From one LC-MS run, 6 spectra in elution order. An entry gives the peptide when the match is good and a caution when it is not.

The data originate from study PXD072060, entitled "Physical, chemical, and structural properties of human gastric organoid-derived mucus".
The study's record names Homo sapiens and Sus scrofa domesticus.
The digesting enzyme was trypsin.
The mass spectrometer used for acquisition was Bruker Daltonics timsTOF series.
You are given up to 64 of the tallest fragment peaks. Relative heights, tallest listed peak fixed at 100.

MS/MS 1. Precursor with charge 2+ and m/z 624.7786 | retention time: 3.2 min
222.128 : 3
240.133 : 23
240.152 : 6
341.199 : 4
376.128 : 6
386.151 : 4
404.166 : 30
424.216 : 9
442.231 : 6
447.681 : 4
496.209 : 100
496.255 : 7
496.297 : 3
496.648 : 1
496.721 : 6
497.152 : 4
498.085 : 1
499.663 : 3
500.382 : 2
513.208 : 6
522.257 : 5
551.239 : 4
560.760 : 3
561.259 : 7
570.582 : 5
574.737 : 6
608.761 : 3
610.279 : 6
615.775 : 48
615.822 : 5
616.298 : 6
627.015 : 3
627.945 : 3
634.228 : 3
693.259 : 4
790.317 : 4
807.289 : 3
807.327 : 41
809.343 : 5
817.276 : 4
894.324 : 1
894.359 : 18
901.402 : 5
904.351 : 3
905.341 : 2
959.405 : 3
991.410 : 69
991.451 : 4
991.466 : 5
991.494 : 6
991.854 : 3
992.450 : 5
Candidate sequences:
1. EKPSPC[Carbamidomethyl]QC[Carbamidomethyl]SR | 65%
2. anything else | 35%
Observed mass: 1247.543 Da
Fragment matches: 807.327: y6; 404.166: y6^2+; 894.359: y7; 447.681: y7^2+; 991.410: y8; 496.209: y8^2+; 442.231: b4; 240.133: b2-H2O; 424.216: b4-H2O; 522.257: b5-NH3; 615.775: precursor-H2O^2+; 376.128: QC[Carbamidomethyl]S internal; 386.151: PC[Carbamidomethyl]Q internal

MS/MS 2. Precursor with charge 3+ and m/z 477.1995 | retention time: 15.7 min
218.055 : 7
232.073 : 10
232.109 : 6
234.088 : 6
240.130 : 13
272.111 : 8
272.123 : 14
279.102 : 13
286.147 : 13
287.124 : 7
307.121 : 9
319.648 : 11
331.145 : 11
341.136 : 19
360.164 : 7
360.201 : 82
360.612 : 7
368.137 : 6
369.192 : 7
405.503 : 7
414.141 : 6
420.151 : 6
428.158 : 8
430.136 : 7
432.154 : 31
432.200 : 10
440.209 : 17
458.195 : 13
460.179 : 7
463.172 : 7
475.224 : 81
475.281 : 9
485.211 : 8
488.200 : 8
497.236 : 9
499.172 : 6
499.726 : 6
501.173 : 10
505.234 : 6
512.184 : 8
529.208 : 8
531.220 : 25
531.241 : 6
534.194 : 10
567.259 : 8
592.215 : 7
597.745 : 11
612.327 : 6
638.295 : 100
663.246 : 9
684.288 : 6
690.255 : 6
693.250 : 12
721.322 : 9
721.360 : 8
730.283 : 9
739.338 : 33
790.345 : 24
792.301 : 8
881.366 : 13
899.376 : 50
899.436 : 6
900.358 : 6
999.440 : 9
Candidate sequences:
1. AEAC[Carbamidomethyl]VC[Carbamidomethyl]TYN[Deamidated]GQR | 99%
Molecular formula: C56H88N18O22S2; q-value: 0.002; Taxon: Homo sapiens; Observed mass: 1428.577 Da
Fragment matches: 360.201: y3; 475.224: y4; 638.295: y5; 319.648: y5^2+; 739.338: y6; 899.376: y7; 499.726: y8^2+; 272.123: b3; 432.154: b4; 531.220: b5; 792.301: b7; 286.147: y2-NH3; 458.195: y4-NH3; 721.322: y6-H2O; 881.366: y7-H2O; 414.141: b4-H2O; 232.073: AC[Carbamidomethyl] internal; 331.145: AC[Carbamidomethyl]V internal

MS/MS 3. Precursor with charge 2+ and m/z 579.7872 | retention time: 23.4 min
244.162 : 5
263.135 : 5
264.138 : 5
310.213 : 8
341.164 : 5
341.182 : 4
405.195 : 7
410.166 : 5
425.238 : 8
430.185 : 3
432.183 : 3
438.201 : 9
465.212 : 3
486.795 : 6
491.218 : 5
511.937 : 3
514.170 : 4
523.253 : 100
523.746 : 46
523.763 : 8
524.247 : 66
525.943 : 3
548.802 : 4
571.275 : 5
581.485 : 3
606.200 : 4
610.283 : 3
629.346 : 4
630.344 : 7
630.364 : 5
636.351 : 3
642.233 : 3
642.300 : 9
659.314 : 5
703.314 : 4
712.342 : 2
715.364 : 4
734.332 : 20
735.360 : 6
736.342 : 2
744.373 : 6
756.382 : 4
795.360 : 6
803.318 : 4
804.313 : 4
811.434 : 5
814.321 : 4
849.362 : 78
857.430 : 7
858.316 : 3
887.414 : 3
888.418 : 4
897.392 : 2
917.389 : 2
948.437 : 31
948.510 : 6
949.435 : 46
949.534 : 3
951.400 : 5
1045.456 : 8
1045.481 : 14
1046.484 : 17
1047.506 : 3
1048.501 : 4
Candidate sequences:
1. IPVDGC[Carbamidomethyl]IC[Carbamidomethyl]PK | 99%
Molecular formula: C49H83N13O15S2; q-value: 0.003; Taxon: Homo sapiens; Observed mass: 1157.560 Da
Fragment matches: 244.162: y2; 734.332: y6; 849.362: y7; 948.437: y8; 1045.481: y9; 523.253: y9^2+; 310.213: b3; 425.238: b4; 642.300: b6; 897.392: b8-H2O; 571.275: precursor-NH3^2+; 1046.484: y9 isotope

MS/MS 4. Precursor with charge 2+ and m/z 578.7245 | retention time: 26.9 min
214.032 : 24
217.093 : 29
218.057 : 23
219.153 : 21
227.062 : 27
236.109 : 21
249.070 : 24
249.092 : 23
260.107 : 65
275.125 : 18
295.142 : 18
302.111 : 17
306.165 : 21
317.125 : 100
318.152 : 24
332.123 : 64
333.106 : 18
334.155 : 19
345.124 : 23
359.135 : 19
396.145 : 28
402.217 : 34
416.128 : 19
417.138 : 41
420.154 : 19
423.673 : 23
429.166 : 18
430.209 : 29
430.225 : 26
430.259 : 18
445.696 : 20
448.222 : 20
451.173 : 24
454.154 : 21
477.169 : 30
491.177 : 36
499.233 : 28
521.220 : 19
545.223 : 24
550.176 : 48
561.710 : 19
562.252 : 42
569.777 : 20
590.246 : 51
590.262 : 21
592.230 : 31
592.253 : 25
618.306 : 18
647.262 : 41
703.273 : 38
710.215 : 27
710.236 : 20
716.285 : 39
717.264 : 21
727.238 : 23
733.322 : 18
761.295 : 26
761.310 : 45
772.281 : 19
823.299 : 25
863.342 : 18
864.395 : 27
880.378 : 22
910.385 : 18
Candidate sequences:
1. VC[Carbamidomethyl]GLC[Carbamidomethyl]GNFDD | 99%
Molecular formula: C46H69N13O18S2; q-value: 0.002; Observed mass: 1155.434 Da
Fragment matches: 249.070: y2; 396.145: y3; 727.238: y6; 260.107: b2; 317.125: b3; 430.209: b4; 590.246: b5; 647.262: b6; 761.310: b7; 550.176: y5-NH3; 710.215: y6-NH3; 823.299: y7-NH3; 402.217: a4; 562.252: a5; 491.177: C[Carbamidomethyl]GLC[Carbamidomethyl] internal

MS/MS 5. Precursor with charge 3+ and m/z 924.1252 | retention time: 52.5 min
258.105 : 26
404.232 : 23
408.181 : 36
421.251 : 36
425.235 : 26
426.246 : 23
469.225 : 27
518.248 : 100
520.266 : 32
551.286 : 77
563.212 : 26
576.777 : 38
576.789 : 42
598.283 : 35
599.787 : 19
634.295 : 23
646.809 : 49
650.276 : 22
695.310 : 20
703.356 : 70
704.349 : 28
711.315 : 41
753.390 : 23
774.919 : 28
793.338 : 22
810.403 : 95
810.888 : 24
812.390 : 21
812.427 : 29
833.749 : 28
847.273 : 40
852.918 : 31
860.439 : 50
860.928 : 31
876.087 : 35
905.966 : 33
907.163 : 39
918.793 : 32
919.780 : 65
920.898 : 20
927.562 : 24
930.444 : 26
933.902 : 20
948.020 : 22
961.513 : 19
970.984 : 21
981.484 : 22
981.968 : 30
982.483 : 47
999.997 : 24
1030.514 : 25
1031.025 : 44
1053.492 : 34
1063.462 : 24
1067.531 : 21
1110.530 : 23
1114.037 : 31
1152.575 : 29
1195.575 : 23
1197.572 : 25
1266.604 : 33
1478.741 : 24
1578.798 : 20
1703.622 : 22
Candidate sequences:
1. C[Carbamidomethyl]KPVN[Ammonia-loss]TFVHEPLVDVQNVC[Carbamidomethyl]FQEK | 35%
2. anything else | 65%
Observed mass: 2769.354 Da
Fragment matches: 551.286: y4; 711.315: y5; 1478.741: y12; 852.918: y14^2+; 970.984: y16^2+; 1195.575: b10; 598.283: b10^2+; 646.809: b11^2+; 703.356: b12^2+; 810.403: b14^2+; 1030.514: b18^2+; 1110.530: b19^2+; 812.390: b7-H2O; 1031.025: b18^2+ isotope

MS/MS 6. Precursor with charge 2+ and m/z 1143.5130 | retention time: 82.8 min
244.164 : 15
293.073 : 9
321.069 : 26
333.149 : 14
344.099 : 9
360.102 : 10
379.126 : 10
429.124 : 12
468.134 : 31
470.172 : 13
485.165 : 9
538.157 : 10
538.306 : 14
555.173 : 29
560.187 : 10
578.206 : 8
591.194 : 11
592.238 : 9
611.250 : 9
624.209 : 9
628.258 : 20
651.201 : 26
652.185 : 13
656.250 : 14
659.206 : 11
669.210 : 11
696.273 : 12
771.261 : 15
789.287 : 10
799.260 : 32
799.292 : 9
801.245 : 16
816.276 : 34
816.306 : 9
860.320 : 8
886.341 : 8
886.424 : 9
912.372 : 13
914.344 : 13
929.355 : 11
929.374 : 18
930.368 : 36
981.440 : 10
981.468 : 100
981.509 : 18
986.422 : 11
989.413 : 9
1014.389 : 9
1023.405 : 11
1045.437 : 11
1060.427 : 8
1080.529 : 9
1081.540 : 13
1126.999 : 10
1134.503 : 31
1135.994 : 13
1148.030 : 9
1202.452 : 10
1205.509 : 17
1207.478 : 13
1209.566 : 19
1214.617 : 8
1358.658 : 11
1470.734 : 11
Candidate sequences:
1. C[Carbamidomethyl]C[Carbamidomethyl]FSNFIFEVPWC[Carbamidomethyl]FFPK isolated at M+1 | 99%
Molecular formula: C110H145N23O25S3; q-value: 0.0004; Taxon: Homo sapiens; Observed mass: 2285.011 Da (M+1 peak)
Fragment matches: 244.164: y2; 538.306: y4; 981.468: y7; 1080.529: y8; 1209.566: y9; 321.069: b2; 468.134: b3; 555.173: b4; 669.210: b5; 816.276: b6; 929.374: b7; 651.201: b5-H2O; 652.185: b5-NH3; 799.260: b6-NH3; 293.073: a2; 1134.503: precursor-NH3^2+; 1081.540: y8 isotope